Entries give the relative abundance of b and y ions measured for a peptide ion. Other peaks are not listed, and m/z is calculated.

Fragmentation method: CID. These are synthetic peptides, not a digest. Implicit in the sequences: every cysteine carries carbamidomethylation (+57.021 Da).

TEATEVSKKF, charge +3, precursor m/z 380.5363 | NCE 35
166.086 1 y1
211.642 1 y3^2
231.098 12 b2
255.158 1 y4^2
294.181 1 y2
302.135 1 b3
304.692 5 y5^2
369.213 2 y6^2
403.182 1 b4
419.737 4 y7^2
422.276 1 y3
455.256 100 y8^2
487.761 1 b9^2
509.308 2 y4
519.777 18 y9^2
532.225 1 b5
608.377 1 y5
631.293 1 b6
737.419 1 y6
838.467 1 y7
846.420 1 b8

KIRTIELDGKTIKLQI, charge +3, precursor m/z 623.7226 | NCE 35
242.186 15 b2
250.171 1 b4^2
251.173 2 y4^2
260.160 18 y2
306.713 1 b5^2
358.239 3 y6^2
371.235 7 b6^2
373.245 4 y3
398.287 5 b3
422.287 10 y7^2
427.777 20 b7^2
450.797 60 y8^2
485.290 34 b8^2
499.335 15 b4
501.340 29 y4
508.311 16 y9^2
564.853 36 y10^2
577.848 37 b10^2
612.419 48 b5
614.424 100 y5
628.372 5 b11^2
629.374 3 y11^2
684.914 32 b12^2
685.916 11 y12^2
715.471 67 y6
736.440 7 y13^2
741.462 49 b6
748.962 22 b13^2
805.504 59 b14^2
814.491 14 y14^2
843.566 14 y7
854.546 19 b7
869.533 49 b15^2
900.588 11 y8
969.573 82 b8
1015.615 5 y9
1026.594 12 b9
1128.699 1 y10
1154.689 2 b10
1257.741 1 y11
1368.821 1 b12
1370.825 1 y12

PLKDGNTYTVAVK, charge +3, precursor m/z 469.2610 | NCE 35
147.113 6 y1
159.113 1 y3^2
170.123 1 b3^2
211.144 6 b2
246.181 6 y2
256.147 1 b5^2
259.171 1 y5^2
317.218 13 y3
339.239 4 b3
340.703 14 y6^2
363.693 8 b7^2
391.226 8 y7^2
416.287 25 y4
445.224 10 b8^2
448.248 6 y8^2
454.266 12 b4
495.748 4 b9^2
511.287 2 b5
517.334 100 y5
534.272 1 y10^2
545.282 4 b10^2
580.801 12 b11^2
598.320 61 y11^2
625.330 13 b6
630.335 8 b12^2
654.862 63 y12^2
680.398 49 y6
726.378 8 b7
781.445 8 y7
889.441 3 b8
895.488 1 y8
952.510 1 y9
990.489 1 b9
1067.537 3 y10
1089.557 1 b10
1160.595 1 b11

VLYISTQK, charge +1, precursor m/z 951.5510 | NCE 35
275.171 3 y2
376.219 100 y3
376.223 100 b3
463.251 99 y4
489.307 29 b4
576.335 77 y5
576.339 77 b5
677.387 9 b6
739.398 94 y6
805.445 26 b7
852.483 11 y7

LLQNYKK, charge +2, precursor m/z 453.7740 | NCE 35
147.113 48 y1
227.175 12 b2
275.208 28 y2
340.690 26 y5^2
355.234 19 b3
380.721 21 b6^2
397.232 42 y6^2
438.271 92 y3
469.277 14 b4
552.314 100 y4
632.340 40 b5
680.373 29 y5
760.435 25 b6
793.457 3 y6